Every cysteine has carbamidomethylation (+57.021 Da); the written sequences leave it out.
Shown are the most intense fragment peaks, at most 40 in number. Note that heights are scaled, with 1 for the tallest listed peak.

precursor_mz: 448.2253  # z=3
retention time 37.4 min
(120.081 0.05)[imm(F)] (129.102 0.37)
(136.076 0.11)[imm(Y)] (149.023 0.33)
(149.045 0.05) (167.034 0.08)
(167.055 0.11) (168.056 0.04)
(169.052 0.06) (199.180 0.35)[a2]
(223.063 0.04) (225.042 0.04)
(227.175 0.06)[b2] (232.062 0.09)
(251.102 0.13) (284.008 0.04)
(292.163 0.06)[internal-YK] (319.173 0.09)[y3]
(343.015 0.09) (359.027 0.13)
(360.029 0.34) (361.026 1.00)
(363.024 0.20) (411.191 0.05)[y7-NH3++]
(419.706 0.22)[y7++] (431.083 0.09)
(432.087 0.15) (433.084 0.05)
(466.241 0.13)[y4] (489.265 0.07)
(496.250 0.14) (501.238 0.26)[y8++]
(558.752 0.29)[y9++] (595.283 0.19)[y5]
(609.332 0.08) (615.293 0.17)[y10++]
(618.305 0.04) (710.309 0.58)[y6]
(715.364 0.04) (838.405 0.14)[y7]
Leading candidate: LLDYKDEFSGR
Conf.: 99%
Runners-up: n/a
Modifications: none
Calculated monoisotopic mass: 1341.6565 Da
Error: -1.8 ppm
Cleavages seen: 8 of 10
Taxon: Homo sapiens
Precursor neutral mass: 1341.654 Da

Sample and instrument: This one is from Homo sapiens. Frag. method: HCD.